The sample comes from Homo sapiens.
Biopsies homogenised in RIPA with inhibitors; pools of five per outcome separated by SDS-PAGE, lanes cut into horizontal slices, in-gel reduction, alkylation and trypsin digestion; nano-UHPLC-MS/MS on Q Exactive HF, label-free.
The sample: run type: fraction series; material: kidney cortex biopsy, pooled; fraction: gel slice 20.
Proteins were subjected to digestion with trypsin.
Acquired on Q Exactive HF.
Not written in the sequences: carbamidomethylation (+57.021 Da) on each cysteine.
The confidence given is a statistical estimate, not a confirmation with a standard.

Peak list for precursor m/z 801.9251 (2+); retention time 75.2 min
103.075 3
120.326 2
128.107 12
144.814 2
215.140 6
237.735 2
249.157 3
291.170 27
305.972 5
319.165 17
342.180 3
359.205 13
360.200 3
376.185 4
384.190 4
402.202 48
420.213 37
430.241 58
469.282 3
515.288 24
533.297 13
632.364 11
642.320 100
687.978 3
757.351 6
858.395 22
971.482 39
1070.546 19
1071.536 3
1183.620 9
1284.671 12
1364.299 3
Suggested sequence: [+42.0106]-LYTLVLTDPDAPSR
Reliability: 85%
Competing matches: something else, probability 15%
Molecular formula: C72H115N17O24 | Error: +3.5 ppm | Backbone bonds with an ion: 9 of 13 | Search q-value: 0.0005 | Source protein: Phosphatidylethanolamine-binding protein 1 (PEBP1, P30086) | Residues the ladder does not order: L1-Y2, P9-D10, P12-R14
Assigned peaks:
y3: 359.205
y4: 430.241
y6: 642.320
y7: 757.351
y8: 858.395
y9: 971.482
y10: 1070.546
y12: 1284.671
b2: 319.165
b3: 420.213
b4: 533.297
b5: 632.364
y3-NH3: 342.180
b3-H2O: 402.202
b4-H2O: 515.288
a1: 128.107
a2: 291.170
internal TL: 215.140